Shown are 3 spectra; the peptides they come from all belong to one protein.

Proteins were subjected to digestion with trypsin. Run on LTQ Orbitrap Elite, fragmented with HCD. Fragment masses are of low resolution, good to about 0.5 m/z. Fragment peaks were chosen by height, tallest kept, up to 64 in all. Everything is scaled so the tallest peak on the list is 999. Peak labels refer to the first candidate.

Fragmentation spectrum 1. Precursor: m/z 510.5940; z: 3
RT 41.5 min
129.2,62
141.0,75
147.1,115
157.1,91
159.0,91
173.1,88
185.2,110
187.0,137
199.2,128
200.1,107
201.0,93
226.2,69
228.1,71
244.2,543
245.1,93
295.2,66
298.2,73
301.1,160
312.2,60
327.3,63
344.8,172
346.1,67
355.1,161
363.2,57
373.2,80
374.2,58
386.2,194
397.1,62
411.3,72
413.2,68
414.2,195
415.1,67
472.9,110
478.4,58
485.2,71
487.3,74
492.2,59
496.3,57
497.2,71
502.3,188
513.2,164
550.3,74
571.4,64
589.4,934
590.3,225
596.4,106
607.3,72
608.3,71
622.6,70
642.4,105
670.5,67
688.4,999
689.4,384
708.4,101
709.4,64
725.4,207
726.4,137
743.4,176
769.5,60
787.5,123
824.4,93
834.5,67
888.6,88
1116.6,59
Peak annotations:
m/z 147.1: y1 +K
m/z 244.2: y2 +P
m/z 373.2: y3 +E
m/z 502.3: y4 +E
m/z 589.4: y5 +S
m/z 295.2: y5++
m/z 688.4: y6 +V
m/z 344.8: y6++
m/z 787.5: y7 +V
m/z 888.6: y8 +T
m/z 1116.6: y10 +VE
m/z 187.0: b2 +AD
m/z 301.1: b3 +N
m/z 414.2: b4 +I
m/z 513.2: b5 +V
m/z 642.4: b6 +E
m/z 743.4: b7 +T
m/z 226.2: y2-H2O
m/z 355.1: y3-H2O
m/z 397.1: b4-NH3
m/z 496.3: b5-NH3
m/z 363.2: b7-H2O++
m/z 824.4: b8-H2O
m/z 159.0: a2
m/z 386.2: a4
m/z 415.1: b4 iso1
m/z 590.3: y5 iso1
m/z 689.4: y6 iso1
Interpretation: ADNIVETVVSEEPK
Conf.: 99%
Close rivals: none in contention

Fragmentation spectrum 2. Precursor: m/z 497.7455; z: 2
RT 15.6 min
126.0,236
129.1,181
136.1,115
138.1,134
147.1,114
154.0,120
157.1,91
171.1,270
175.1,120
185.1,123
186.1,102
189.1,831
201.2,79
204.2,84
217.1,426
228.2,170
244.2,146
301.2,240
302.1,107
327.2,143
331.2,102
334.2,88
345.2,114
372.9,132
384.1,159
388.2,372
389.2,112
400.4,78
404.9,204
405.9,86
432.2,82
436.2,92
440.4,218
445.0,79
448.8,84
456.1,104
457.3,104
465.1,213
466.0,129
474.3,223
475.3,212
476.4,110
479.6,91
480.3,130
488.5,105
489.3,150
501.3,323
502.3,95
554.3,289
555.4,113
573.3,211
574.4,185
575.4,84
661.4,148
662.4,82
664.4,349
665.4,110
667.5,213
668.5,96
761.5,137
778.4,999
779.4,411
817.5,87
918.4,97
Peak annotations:
m/z 147.1: y1 +K
m/z 244.2: y2 +P
m/z 301.2: y3 +G
m/z 388.2: y4 +S
m/z 501.3: y5 +L
m/z 664.4: y6 +Y
m/z 778.4: y7 +N
m/z 217.1: b2 +SE
m/z 331.2: b3 +N
m/z 129.1: y1-H2O
m/z 189.1: a2
m/z 136.1: Y immonium
m/z 389.2: y4 iso1
m/z 502.3: y5 iso1
m/z 665.4: y6 iso1
m/z 779.4: y7 iso1
Interpretation: SENYLSGPK
Conf.: 99%
Close rivals: none in contention

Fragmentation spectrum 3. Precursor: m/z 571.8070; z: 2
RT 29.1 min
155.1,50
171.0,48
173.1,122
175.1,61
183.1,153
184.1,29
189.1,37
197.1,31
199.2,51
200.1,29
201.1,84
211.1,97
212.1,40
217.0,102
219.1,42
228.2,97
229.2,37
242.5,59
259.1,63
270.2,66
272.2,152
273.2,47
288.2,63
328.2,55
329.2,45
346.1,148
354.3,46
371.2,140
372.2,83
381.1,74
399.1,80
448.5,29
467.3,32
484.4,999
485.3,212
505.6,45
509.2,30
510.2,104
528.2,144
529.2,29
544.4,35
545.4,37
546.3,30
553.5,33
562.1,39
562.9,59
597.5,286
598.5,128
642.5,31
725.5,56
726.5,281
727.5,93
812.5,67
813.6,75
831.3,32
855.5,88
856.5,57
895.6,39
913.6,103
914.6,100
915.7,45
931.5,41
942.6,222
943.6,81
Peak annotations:
m/z 175.1: y1 +R
m/z 484.4: y4 +PVL
m/z 597.5: y5 +I
m/z 726.5: y6 +E
m/z 855.5: y7 +E
m/z 942.6: y8 +S
m/z 201.1: b2 +EA
m/z 546.3: b5 +SEE
m/z 467.3: y4-NH3
m/z 183.1: b2-H2O
m/z 399.1: b4-H2O
m/z 528.2: b5-H2O
m/z 173.1: a2
m/z 562.9: precursor-H2O++
m/z 485.3: y4 iso1
m/z 529.2: b5-H2O iso1
m/z 598.5: y5 iso1
m/z 727.5: y6 iso1
m/z 856.5: y7 iso1
m/z 943.6: y8 iso1
Interpretation: EASEEIPVLR
Conf.: 99%
Close rivals: none in contention

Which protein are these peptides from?
Transcription termination factor Rho (rho, B8I1N0, Ruminiclostridium cellulolyticum).

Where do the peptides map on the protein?
ADNIVETVVSEEPK (47-60), EASEEIPVLR (80-89), SENYLSGPK (334-342).

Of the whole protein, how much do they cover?
A total of 33 of 690 residues (5%).